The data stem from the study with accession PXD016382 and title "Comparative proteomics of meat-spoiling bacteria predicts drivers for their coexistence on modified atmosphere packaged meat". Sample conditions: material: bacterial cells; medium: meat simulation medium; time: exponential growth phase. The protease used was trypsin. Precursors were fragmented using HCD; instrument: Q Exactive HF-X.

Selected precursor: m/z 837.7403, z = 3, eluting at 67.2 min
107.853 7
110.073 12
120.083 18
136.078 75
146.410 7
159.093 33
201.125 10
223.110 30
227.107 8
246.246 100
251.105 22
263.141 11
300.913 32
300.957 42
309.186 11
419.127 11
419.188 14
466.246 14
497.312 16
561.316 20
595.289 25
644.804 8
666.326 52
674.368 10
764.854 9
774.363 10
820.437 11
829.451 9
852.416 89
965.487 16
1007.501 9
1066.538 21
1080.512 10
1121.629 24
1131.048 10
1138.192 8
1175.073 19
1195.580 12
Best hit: YSTEQYLHFFETIWAEYQR
Reliability: 0.99
Molecular formula: C119H159N27O34; Calculated monoisotopic mass: 2510.1543 Da; Precursor mass error: +17.8 ppm; Matched intensity: 54%; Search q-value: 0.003; Source protein: Hydroxymethylglutaryl-CoA synthase (RAK27_11100, A0AAW9K688); Measured neutral mass: 2510.199 Da; Order not shown by the fragments: Y1-S2, E4-F10, Y17-R19
Peak annotations: {"466.246": "y3", "595.289": "y4", "666.326": "y5", "852.416": "y6", "965.487": "y7", "1066.538": "y8", "1195.580": "y9", "1080.512": "y16++", "1131.048": "y17++", "251.105": "b2", "1007.501": "y15-NH3++", "764.854": "b12-H2O++", "223.110": "a2", "110.073": "immonium H", "120.083": "immonium F", "136.078": "immonium Y", "159.093": "immonium W"}